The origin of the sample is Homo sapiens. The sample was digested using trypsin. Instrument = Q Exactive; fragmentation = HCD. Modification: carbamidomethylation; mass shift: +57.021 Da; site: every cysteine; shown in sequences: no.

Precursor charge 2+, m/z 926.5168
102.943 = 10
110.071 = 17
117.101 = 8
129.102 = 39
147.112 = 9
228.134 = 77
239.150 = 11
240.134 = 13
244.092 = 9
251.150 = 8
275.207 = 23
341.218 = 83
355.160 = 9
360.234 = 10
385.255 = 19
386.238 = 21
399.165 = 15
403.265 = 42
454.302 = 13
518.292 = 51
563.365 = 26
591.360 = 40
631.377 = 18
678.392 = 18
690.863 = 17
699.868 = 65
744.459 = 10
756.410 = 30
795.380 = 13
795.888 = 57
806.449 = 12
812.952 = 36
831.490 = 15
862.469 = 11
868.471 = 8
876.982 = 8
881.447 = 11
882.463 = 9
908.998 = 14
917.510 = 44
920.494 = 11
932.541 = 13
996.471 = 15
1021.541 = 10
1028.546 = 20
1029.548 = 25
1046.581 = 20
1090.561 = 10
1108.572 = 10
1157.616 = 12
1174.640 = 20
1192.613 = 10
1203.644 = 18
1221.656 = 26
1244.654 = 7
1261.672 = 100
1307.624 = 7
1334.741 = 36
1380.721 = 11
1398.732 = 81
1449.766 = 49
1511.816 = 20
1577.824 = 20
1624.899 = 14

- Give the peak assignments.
  147.112 y1; 275.207 y2; 403.265 y3; 518.292 y4; 631.377 y5; 744.459 y6; 831.490 y7; 932.541 y8; 1046.581 y9; 1174.640 y10; 1261.672 y11; 1398.732 y12; 699.868 y12^2; 1511.816 y13; 756.410 y13^2; 1624.899 y14; 812.952 y14^2; 876.982 y15^2; 228.134 b2; 341.218 b3; 454.302 b4; 591.360 b5; 678.392 b6; 806.449 b7; 920.494 b8; 1021.541 b9; 1108.572 b10; 1221.656 b11; 1334.741 b12; 1449.766 b13; 1577.824 b14; 129.102 y1-H2O; 385.255 y3-H2O; 386.238 y3-NH3; 1029.548 y9-NH3; 1157.616 y10-NH3; 1244.654 y11-NH3; 1380.721 y12-H2O; 690.863 y12-H2O^2; 868.471 y15-NH3^2; 1090.561 b10-H2O; 1203.644 b11-H2O; 563.365 a5; 917.510 p-H2O^2; 244.092 internal-N(deam)Q; 251.150 internal-LH; 110.071 imm H

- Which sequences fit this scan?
  VQLLHSQNTSLIN(deam)QKK (99%)

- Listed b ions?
  b2, b3, b4, b5, b6, b7, b8, b9, b10, b11, b12, b13 and b14.